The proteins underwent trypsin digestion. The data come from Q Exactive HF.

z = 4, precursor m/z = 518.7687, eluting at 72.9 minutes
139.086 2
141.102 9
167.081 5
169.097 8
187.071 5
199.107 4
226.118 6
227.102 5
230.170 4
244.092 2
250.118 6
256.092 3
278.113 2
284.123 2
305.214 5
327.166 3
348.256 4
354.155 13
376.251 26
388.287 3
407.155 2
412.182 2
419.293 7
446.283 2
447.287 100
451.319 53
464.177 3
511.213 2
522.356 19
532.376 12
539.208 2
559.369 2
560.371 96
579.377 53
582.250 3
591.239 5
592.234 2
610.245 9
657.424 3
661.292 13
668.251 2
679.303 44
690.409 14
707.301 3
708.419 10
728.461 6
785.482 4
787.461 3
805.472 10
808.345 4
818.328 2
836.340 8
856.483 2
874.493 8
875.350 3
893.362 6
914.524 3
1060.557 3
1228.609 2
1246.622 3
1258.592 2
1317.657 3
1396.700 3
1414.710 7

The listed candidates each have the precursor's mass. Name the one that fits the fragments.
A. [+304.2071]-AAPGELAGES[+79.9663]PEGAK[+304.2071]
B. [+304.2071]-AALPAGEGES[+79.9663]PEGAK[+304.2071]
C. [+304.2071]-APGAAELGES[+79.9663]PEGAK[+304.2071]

The answer is [+304.2071]-AALPAGEGES[+79.9663]PEGAK[+304.2071], option B. Matched ions (b and y): 8 for A, 12 for B and 7 for C.

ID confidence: 0.99
Interpreted peaks:
y1	451.319
y2	522.356
y3	579.377
y4	708.419
y5	805.472
b1	376.251
b2	447.287
b3	560.371
b4	657.424
b5	728.461
b6	785.482
b7	914.524
y4-H2O	690.409
y5-H2O	787.461
y6-H3PO4	874.493
y8-H3PO4	1060.557
y10-H3PO4	1246.622
y11-H3PO4	1317.657
y12-H3PO4	1414.710
a1	348.256
a2	419.293
a3	532.376
int. PA-CO	141.102
int. PA	169.097
int. GE	187.071
int. PE-CO	199.107
int. PAG	226.118
int. PE	227.102
int. GEG	244.092
int. PEG	284.123
int. PAGEG	412.182
tag ion	305.214